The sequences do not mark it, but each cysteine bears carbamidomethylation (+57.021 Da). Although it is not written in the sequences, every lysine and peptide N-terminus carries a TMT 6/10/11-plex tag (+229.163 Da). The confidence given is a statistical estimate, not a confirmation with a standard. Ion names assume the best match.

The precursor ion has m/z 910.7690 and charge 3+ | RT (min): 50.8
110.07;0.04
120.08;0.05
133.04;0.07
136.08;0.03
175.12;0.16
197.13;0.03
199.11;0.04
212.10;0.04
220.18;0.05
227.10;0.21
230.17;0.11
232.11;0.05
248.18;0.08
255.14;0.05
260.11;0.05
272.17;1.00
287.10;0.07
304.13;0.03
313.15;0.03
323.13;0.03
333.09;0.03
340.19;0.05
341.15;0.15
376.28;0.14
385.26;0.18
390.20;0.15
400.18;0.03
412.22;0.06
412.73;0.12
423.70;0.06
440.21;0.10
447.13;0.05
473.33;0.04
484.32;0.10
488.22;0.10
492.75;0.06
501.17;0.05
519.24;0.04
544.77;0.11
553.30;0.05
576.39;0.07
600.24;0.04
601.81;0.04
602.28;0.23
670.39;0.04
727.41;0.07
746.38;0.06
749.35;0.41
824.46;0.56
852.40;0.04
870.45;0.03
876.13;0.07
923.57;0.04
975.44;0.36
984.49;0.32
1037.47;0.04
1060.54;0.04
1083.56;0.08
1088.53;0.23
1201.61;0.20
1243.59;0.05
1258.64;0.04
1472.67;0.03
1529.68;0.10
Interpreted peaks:
175.12,y1
272.17,y2
385.26,y3
484.32,y4
670.39,y6
727.41,y7
824.46,y8
412.73,y8^2
984.49,y9
492.75,y9^2
1083.56,y10
1243.59,y11
1472.67,y14
1529.68,y15
390.20,b1
602.28,b3
749.35,b4
975.44,b6
1088.53,b7
1201.61,b8
1258.64,b9
255.14,y2-NH3
1060.54,a7
199.11,int(PE-CO)
212.10,int(PGG)
227.10,int(PE)
232.11,int(CV-CO)
260.11,int(CV)
287.10,int(GGGD)
333.09,int(GDC)
340.19,int(PEL)
341.15,int(PGGE)
440.21,int(PGGEV)
553.30,int(PGGEVI)
120.08,imm F
133.04,imm C(cam)
230.17,tag ion
Leading candidate: CPDFPELLGGGDCVCPGGEVIPR (confidence 99%)
Calculated mass: 2729.2814 Da
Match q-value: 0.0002
Measured neutral mass: 2729.285 Da
Order not fixed by the main ion series: P2-D3, P5-E6, G10-D12, G18-E19

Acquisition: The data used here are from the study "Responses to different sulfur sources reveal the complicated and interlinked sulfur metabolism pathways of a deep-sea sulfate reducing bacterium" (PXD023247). Biological source: Oceanidesulfovibrio marinus. Sample conditions: run type: fraction series; strain: CS1; material: cells. Peptides were produced with trypsin as the protease. Instrument used: Q Exactive Plus. Fragmentation used: HCD.